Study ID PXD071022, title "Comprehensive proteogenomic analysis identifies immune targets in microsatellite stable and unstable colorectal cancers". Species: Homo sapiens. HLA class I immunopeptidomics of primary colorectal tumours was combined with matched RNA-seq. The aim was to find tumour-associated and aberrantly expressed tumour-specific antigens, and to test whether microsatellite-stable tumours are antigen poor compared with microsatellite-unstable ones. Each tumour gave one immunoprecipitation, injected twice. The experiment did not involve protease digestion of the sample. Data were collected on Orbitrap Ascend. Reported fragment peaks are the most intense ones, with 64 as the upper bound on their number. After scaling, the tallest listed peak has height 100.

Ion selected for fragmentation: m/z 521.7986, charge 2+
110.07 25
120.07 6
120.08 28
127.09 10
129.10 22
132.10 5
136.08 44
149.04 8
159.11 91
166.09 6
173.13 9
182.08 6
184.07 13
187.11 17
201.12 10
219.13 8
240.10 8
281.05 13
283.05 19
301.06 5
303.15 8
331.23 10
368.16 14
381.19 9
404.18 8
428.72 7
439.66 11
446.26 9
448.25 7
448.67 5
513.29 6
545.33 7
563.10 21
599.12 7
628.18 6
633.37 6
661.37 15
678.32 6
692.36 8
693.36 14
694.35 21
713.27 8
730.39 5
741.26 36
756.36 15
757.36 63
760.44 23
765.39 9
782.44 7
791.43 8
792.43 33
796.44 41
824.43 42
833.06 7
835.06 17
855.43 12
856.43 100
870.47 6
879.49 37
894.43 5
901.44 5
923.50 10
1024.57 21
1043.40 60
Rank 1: QQQLVDAKL - 90%
Theoretical neutral mass: 1041.5819 Da
Mass error: +0.8 ppm
Share of listed intensity explained: 8%
Cleavages seen: 4 of 8
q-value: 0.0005
Observed mass: 1041.583 Da
Stretches of unproven order: Q1-L4, A7-K8
Assigned peaks: 694.35 (b6-H2O+) | 368.16 (b3-NH3+) | 331.23 (y3+) | 446.26 (y4+) | 765.39 (b7-H2O+) | 240.10 (b2-NH3+) | 545.33 (y5+) | 513.29 (p-NH3++) | 132.10 (y1+)